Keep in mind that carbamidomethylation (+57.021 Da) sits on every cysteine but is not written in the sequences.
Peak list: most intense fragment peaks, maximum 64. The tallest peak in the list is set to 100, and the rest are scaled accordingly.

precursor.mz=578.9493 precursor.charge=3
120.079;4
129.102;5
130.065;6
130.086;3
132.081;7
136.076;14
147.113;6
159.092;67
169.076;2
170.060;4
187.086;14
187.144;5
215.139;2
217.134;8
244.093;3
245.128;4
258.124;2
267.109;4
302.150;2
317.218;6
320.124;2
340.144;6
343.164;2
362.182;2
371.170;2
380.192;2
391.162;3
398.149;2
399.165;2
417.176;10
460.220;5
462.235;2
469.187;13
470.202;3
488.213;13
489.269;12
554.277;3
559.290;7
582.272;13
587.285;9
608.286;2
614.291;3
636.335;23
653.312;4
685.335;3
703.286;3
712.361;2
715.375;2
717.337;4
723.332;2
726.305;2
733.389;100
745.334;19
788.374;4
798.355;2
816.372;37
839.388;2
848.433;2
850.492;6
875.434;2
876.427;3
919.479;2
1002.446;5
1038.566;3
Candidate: AMHELYAWPFGDAVK (confidence 99%)
Theoretical neutral mass: 1733.8236 Da
Matched intensity: 80%
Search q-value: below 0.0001
Protein match: beta-glucosidase (SMACR_08511, A0A8S8ZT55)
Protein positions: 331-345
Observed mass: 1733.826 Da
Matched peaks: 147.113 y1 | 317.218 y3 | 489.269 y5 | 636.335 y6 | 733.389 y7 | 340.144 b3 | 469.187 b4 | 582.272 b5 | 745.334 b6 | 816.372 b7 | 1002.446 b8 | 129.102 y1-H2O | 130.086 y1-NH3 | 715.375 y7-H2O | 798.355 b7-H2O | 554.277 a5 | 717.337 a6 | 788.374 a7 | 217.134 internal PF-CO | 244.093 internal GDA | 245.128 internal PF | 258.124 internal AW | 267.109 internal HE | 302.150 internal PFG | 320.124 internal FGD | 343.164 internal GDAV | 362.182 internal HEL-H2O | 380.192 internal HEL | 391.162 internal FGDA | 398.149 internal MHE | 417.176 internal PFGD | 488.213 internal PFGDA | 587.285 internal PFGDAV | 120.079 F immonium | 136.076 Y immonium | 159.092 W immonium

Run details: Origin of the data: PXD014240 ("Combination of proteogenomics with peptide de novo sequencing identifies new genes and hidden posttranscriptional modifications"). The biological material was derived from Sordaria macrospora. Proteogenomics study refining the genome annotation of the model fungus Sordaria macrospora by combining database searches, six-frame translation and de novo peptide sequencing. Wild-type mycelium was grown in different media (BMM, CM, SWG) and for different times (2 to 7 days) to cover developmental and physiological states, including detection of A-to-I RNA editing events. Digestion: trypsin.